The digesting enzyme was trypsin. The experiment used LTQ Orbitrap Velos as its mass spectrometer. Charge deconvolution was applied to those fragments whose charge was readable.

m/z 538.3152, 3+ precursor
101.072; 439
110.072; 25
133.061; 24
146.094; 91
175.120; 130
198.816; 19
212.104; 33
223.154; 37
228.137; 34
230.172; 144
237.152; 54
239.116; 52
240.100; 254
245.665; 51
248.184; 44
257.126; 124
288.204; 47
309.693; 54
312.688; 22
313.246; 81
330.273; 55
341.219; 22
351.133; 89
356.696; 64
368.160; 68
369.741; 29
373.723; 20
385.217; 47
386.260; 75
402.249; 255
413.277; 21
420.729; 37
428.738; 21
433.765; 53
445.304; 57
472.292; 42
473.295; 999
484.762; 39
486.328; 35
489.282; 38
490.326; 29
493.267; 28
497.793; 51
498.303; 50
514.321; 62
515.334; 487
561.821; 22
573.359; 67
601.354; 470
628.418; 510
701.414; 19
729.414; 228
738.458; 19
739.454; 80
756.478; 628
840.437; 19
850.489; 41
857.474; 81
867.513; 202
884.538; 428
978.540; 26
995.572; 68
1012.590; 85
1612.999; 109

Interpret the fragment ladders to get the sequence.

Since the precursor at m/z 538.3152 has charge 3+, its neutral mass is 1611.924 Da.

The y-ion series, read from the C-terminus, with a start of 19.018 (water plus a proton):
y1 175.120: +156.102 = R
y2 288.204: +113.084 = L/I
y3 402.249: +114.045 = N
y4 515.334: +113.085 = L/I
y5 628.418: +113.084 = L/I
y6 756.478: +128.060 = Q
y7 884.538: +128.060 = Q
y8 1012.590: +128.052 = Q
Step from the last y ion to MH+: 600.34 = an unassigned stretch

b ladder from the N-terminus, baseline proton = 1.007:
b2 473.295: +472.288 = maybe D + K(+229.16); order not shown
b3 601.354: +128.059 = Q
b4 729.414: +128.060 = Q
b5 857.474: +128.060 = Q

The steps fix [472.288]QQQQLLNLR, where a mass stands for residues that they leave open. I and L are not distinguished.

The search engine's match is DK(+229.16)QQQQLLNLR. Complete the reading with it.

472.288 Da is DK(+229.16), whose residues add up to 472.285.
The peptide's calculated mass is 1611.926 Da.

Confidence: 0.99
Annotated peaks: 175.120 = y1 | 288.204 = y2 | 402.249 = y3 | 515.334 = y4 | 628.418 = y5 | 756.478 = y6 | 884.538 = y7 | 1012.590 = y8 | 473.295 = b2 | 237.152 = b2++ | 601.354 = b3 | 729.414 = b4 | 857.474 = b5 | 493.267 = b6++ | 385.217 = y3-NH3 | 498.303 = y4-NH3 | 739.454 = y6-NH3 | 867.513 = y7-NH3 | 995.572 = y8-NH3 | 356.696 = b4-NH3++ | 420.729 = b5-NH3++ | 484.762 = b6-NH3++ | 445.304 = a2 | 573.359 = a3 | 701.414 = a4 | 228.137 = int. LN | 257.126 = int. QQ | 341.219 = int. LLN | 486.328 = int. K(+229.16)Q | 101.072 = Imm-Q | 230.172 = tag ion